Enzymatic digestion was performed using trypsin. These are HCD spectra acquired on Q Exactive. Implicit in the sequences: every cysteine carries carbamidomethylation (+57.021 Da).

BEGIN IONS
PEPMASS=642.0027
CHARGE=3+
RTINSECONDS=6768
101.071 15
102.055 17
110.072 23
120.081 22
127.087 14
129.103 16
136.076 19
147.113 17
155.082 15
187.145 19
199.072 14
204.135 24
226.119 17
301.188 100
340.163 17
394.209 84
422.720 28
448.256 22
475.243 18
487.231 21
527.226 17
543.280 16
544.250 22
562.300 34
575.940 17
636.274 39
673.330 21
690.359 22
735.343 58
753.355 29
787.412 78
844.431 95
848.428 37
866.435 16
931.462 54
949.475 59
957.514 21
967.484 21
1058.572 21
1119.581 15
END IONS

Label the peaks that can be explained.
147.113,y1
204.135,y2
301.188,y3
448.256,y4
562.300,y5
690.359,y6
787.412,y7
394.209,y7²⁺
844.431,y8
422.720,y8²⁺
957.514,y9
1058.572,y10
753.355,b7
866.435,b8
967.484,b9
129.103,y1-H2O
673.330,y6-NH3
199.072,b2-H2O
636.274,b6-H2O
735.343,b7-H2O
848.428,b8-H2O
949.475,b9-H2O
475.243,b9-H2O²⁺
1119.581,b11-H2O
102.055,a1
127.087,internal GP-CO
155.082,internal GP
226.119,internal PQ
340.163,internal PQN
487.231,internal PQNF
101.071,imm(Q)
110.072,imm(H)
120.081,imm(F)

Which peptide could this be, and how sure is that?
ESVNSHVITLGPQNFPGK (99%)

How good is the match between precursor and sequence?
Calc. m/z 642.0023, error +0.6 ppm.